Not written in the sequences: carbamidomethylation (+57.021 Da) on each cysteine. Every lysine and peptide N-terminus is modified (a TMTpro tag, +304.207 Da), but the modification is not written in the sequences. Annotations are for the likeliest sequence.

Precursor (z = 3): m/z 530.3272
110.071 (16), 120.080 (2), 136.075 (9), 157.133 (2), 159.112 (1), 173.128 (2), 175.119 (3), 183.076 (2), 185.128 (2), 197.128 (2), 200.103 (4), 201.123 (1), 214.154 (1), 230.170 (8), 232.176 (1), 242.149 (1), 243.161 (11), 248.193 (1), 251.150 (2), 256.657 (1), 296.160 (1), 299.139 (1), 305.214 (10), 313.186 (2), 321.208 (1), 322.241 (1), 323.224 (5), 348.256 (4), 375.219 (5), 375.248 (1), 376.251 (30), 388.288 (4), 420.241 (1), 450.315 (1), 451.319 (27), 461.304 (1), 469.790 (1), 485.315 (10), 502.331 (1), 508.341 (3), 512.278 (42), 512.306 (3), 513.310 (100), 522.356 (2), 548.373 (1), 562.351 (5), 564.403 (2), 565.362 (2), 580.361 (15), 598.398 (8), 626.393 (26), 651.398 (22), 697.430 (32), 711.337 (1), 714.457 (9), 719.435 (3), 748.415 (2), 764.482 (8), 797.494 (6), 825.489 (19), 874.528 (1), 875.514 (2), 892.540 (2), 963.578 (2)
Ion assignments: y1 (451.319), y2 (564.403), y5 (892.540), y6 (963.578), b2 (513.310), b3 (626.393), b4 (697.430), y5-H2O (874.528), y5-NH3 (875.514), a2 (485.315), a3 (598.398), AL-CO internal (157.133), AL internal (185.128), AQ internal (200.103), imm H (110.071), tag ion (305.214)
Best hit: HALAAQEIK - 50% or HALAQAEIK - 40%

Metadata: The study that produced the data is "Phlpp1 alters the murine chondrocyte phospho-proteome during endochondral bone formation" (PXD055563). The sample is from Mus musculus. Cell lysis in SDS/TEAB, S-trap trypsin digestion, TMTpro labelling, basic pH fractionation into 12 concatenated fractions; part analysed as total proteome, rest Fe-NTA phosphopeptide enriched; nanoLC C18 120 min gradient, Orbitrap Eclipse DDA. The sample: material: chondrocytes; extract: total protein (unenriched); fraction: 10. Enzyme: trypsin.